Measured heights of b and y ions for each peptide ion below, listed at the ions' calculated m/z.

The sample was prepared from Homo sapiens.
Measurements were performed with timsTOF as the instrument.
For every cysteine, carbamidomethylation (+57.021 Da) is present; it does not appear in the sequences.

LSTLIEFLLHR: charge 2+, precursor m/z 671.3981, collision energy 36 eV
302.171/629 <b3>
312.178/211 <y2>
415.255/245 <b4>
425.262/354 <y3>
528.339/152 <b5>
538.346/506 <y4>
657.382/338 <b6>
685.414/300 <y5>
814.457/1000 <y6>
917.534/435 <b8>
927.541/595 <y7>
1040.625/42 <y8>
1141.673/101 <y9>
1228.705/312 <y10>

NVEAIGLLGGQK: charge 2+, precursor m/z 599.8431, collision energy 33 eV
343.161/573 <b3>
502.298/419 <y5>
527.282/1000 <b5>
615.382/479 <y6>
672.404/496 <y7>
856.525/983 <y9>

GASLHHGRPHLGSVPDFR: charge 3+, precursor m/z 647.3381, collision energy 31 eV
322.187/268 <y2>
466.241/452 <b5>
525.771/643 <b10^2>
640.847/1000 <y11^2>
703.874/844 <b14^2>
806.416/430 <y14^2>
809.914/492 <b16^2>
816.422/475 <b8>
890.473/56 <y8>

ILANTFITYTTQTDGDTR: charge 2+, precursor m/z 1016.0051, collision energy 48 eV
276.167/708 <y2>
412.255/736 <b4>
448.215/208 <y4>
513.303/189 <b5>
563.242/368 <y5>
660.372/755 <b6>
664.290/443 <y6>
792.348/792 <y7>
893.396/274 <y8>
994.444/576 <y9>
1157.507/1000 <y10>
1258.555/170 <y11>

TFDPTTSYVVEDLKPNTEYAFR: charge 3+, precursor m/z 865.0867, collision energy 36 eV
249.123/531 <b2>
364.150/680 <b3>
499.241/484 <y8^2>
556.288/398 <y4>
562.251/531 <b5>
677.344/680 <y11^2>
685.330/188 <y5>
750.330/539 <b7>
791.399/773 <y13^2>
840.933/414 <y14^2>
913.394/688 <b8>
922.465/359 <y15^2>
997.474/203 <y8>
1016.505/547 <y17^2>
1067.029/570 <y18^2>
1115.555/1000 <y19^2>
1125.569/148 <y9>
1173.068/609 <y20^2>
1246.603/406 <y21^2>
1581.791/86 <y13>

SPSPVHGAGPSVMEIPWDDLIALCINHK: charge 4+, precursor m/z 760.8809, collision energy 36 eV
398.215/659 <y3>
428.229/817 <y7^2>
511.299/537 <y4>
537.272/732 <b12^2>
605.304/488 <b6>
656.340/792 <y11^2>
667.314/1000 <b14^2>
671.329/110 <y5>
723.856/805 <b15^2>
733.363/378 <b8>
749.380/488 <y12^2>
784.413/281 <y6>
797.906/598 <y13^2>
855.451/817 <y7>
918.969/841 <y15^2>
974.469/500 <b11>
1036.991/110 <b20^2>
1073.537/610 <b12>
1077.540/708 <y18^2>

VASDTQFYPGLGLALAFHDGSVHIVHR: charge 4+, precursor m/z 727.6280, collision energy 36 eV
258.145/1000 <b3>
331.198/509 <y5^2>
373.172/652 <b4>
411.246/848 <y3>
474.219/884 <b5>
578.802/598 <y10^2>
602.278/544 <b6>
661.389/428 <y5>
687.855/544 <y12^2>
744.397/679 <y13^2>
749.346/366 <b7>
779.916/804 <y14^2>
836.458/411 <y15^2>
864.968/536 <y16^2>
904.511/741 <y8>
912.410/286 <b8>
921.510/509 <y17^2>
950.021/420 <y18^2>
998.547/669 <y19^2>
1002.497/357 <b19^2>
1066.484/455 <b10>
1080.079/509 <y20^2>

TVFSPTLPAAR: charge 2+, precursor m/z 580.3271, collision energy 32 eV
348.192/55 <b3>
414.246/219 <y4>
435.224/154 <b4>
527.330/209 <y5>
532.277/78 <b5>
628.378/268 <y6>
725.430/1000 <y7>
812.462/402 <y8>
959.531/246 <y9>

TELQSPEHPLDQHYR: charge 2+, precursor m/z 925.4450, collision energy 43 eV
472.240/520 <b4>
475.241/630 <y3>
559.272/378 <b5>
603.300/307 <y4>
656.325/449 <b6>
831.411/102 <y6>
922.427/465 <b8>
928.464/1000 <y7>
1065.522/567 <y8>
1132.563/536 <b10>
1291.618/173 <y10>

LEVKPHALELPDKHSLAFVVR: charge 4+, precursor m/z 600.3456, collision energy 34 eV
464.772/729 <y8^2>
509.290/1000 <b9^2>
528.819/627 <y9^2>
591.361/695 <y5>
634.859/864 <y11^2>
704.445/381 <y6>
791.477/347 <y7>
888.530/347 <b8>
904.507/763 <b16^2>
928.536/305 <y8>
965.039/551 <y17^2>
1112.628/458 <b20^2>
1227.710/322 <b11>

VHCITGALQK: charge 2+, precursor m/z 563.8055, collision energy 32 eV
388.255/457 <y3>
397.165/793 <b3>
510.249/293 <b4>
516.314/672 <y5>
617.362/509 <y6>
668.318/396 <b6>
730.446/569 <y7>
739.356/371 <b7>
852.440/500 <b8>
890.476/1000 <y8>
980.498/396 <b9>

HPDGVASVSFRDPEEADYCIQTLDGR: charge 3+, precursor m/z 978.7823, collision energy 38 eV
235.119/1000 <b2>
506.236/320 <b5>
561.299/292 <y5>
634.805/399 <b12^2>
664.305/242 <b7>
763.373/292 <b8>
802.442/281 <y7>
905.406/921 <b17^2>
962.472/118 <y8>
1123.495/326 <b20^2>
1179.537/309 <y20^2>
1350.614/500 <y24^2>
1352.103/225 <b24^2>

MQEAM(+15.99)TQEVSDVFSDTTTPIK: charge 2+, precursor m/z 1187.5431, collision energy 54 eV
260.106/741 <b2>
357.250/565 <y3>
389.149/444 <b3>
460.186/1000 <b4>
559.345/806 <y5>
607.221/639 <b5>
660.393/185 <y6>
708.269/93 <b6>
775.420/315 <y7>
836.328/843 <b7>
862.452/241 <y8>
965.370/657 <b8>
1009.520/444 <y9>
1064.439/657 <b9>
1151.471/667 <b10>
1223.615/500 <y11>
1310.647/83 <y12>